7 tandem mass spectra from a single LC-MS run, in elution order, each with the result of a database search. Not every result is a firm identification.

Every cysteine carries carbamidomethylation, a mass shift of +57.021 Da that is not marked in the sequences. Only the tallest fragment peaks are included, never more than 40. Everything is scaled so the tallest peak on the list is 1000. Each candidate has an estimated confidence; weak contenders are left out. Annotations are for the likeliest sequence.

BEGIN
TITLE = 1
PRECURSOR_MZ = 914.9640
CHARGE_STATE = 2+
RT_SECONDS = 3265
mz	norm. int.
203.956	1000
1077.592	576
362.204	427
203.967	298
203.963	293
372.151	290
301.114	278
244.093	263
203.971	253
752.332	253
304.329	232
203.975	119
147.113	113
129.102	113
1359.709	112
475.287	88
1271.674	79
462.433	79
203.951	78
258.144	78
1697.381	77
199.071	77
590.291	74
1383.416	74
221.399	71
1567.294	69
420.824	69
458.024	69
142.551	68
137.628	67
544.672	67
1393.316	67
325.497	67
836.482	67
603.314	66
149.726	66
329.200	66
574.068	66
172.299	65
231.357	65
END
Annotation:
147.113,y1
362.204,y3
475.287,y4
836.482,y7
1077.592,y10
1271.674,y12
244.093,b2
301.114,b3
372.151,b4
752.332,b8
129.102,y1-H2O
258.144,y2-NH3
603.314,internal-PGSTFL
Suggested sequence: NEGAVSGHPGSTFLLSQK
Assignment confidence: 0.99
Precursor mass error: +1.0 ppm
Order taken from the database: N1-E2, V5-S6, G7-H8, P9-S11, T12-L14, S16-Q17

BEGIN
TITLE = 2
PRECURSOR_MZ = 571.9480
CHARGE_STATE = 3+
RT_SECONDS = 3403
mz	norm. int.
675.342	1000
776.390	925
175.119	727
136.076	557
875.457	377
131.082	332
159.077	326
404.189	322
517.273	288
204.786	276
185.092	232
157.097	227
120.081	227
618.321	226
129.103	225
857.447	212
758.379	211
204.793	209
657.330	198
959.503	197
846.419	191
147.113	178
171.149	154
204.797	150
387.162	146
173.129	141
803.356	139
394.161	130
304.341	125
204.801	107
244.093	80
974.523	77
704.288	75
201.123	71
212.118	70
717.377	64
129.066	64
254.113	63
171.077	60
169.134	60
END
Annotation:
175.119,y1
404.189,y3
517.273,y4
618.321,y5
675.342,y6
776.390,y7
875.457,y8
974.523,y9
159.077,b2
387.162,y3-NH3
657.330,y6-H2O
758.379,y7-H2O
857.447,y8-H2O
131.082,a2
173.129,internal-VT-CO
201.123,internal-VT
394.161,internal-TEY
136.076,Y immonium
Suggested sequence: ASSTTEYVVTGTLNDR
Assignment confidence: 0.99
Precursor mass error: +0.3 ppm
Order taken from the database: A1-S2, S3-Y7, N14-D15

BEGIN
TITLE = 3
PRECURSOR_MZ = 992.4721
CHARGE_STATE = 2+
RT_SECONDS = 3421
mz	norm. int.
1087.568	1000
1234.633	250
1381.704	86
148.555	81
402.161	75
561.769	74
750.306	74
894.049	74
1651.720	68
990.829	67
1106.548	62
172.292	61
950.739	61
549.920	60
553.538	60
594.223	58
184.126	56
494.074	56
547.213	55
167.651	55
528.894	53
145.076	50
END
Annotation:
1087.568,y9
1234.633,y10
1381.704,y11
402.161,b5
750.306,b8
Suggested sequence: ADSGASNFFPQQCSALRK
Assignment confidence: 0.60

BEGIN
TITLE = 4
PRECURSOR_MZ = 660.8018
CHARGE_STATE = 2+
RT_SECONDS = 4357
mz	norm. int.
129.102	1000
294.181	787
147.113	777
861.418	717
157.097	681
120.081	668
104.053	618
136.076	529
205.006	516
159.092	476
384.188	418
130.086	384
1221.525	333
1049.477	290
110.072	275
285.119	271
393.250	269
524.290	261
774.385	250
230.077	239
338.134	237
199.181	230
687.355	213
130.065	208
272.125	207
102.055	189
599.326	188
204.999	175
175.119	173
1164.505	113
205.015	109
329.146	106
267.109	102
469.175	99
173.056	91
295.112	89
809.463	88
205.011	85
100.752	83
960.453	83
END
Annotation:
147.113,y1
294.181,y2
393.250,y3
524.290,y4
687.355,y5
774.385,y6
861.418,y7
1049.477,y9
1164.505,y10
1221.525,y11
157.097,b2
272.125,b3
329.146,b4
130.086,y1-NH3
129.102,a2
173.056,internal-GD
230.077,internal-GDG
295.112,internal-YM
338.134,internal-SSY
469.175,internal-MSSY
104.053,M immonium
120.081,F immonium
136.076,Y immonium
Suggested sequence: VGDGMSSYMVFK
Assignment confidence: 0.99
Precursor mass error: +0.0 ppm
Order taken from the database: none

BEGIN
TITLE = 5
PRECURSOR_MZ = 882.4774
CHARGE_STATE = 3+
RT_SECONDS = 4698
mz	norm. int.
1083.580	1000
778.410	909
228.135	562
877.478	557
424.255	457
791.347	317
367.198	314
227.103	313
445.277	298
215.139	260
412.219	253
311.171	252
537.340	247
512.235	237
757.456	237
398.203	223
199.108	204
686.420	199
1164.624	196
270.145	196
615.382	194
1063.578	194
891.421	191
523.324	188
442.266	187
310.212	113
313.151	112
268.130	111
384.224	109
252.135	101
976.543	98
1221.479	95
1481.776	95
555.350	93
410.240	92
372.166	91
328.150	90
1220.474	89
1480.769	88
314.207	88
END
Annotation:
445.277,y4
615.382,y6
686.420,y7
757.456,y8
1083.580,y11
1480.769,y15
228.135,b2
442.266,b4
555.350,b5
424.255,b4-H2O
537.340,b5-H2O
252.135,internal-PAT-H2O
270.145,internal-PAT
310.212,internal-IVP
314.207,internal-TIV
328.150,internal-TPE
398.203,internal-PATQ
512.235,internal-PSTPE
1481.776,y15 isotope
Suggested sequence: LNLTIVPSTPEPATQPNDAAGIGLQK
Assignment confidence: 0.90
Precursor mass error: +1.2 ppm
Order taken from the database: L1-N2, L3-T4, V6-E11, P12-Q15, P16-D18, G21-I22, G23-K26

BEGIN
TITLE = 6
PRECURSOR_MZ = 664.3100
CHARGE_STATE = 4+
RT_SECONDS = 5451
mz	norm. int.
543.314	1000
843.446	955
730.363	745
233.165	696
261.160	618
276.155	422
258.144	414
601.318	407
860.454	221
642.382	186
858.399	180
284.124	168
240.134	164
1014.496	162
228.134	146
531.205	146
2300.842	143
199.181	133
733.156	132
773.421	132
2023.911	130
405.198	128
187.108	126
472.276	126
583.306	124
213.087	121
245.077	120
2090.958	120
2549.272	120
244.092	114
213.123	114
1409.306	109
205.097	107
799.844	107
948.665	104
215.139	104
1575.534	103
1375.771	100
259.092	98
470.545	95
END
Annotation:
276.155,y2
405.198,y3
472.276,b4
601.318,b5
730.363,b6
843.446,b7
258.144,y2-H2O
213.123,b2-NH3
583.306,b5-H2O
Suggested sequence: KTELEELLNDQMERFDEEEEK
Assignment confidence: 0.90
Precursor mass error: +1.7 ppm
Order taken from the database: K1-L4, L8-E18, E20-K21

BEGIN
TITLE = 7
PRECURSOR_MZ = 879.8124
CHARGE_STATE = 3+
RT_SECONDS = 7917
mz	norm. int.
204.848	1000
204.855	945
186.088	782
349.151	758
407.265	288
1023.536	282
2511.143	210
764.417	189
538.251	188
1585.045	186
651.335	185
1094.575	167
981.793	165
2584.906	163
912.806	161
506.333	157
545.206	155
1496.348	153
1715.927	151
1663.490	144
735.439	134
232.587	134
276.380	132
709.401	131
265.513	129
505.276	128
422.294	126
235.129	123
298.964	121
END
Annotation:
538.251,y4
651.335,y5
764.417,y6
1023.536,y9
1094.575,y10
186.088,b2
349.151,b3
407.265,internal-PPLV
506.333,internal-PPLVV
Suggested sequence: ANYLASPPLVVAYAIAGTTLIDFEK
Assignment confidence: 0.90
Precursor mass error: +2.0 ppm
Order taken from the database: A1-N2, L4-I15, G17-T19, D22-K25

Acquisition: The proteins were cleaved with trypsin. These spectra were measured on Q Exactive.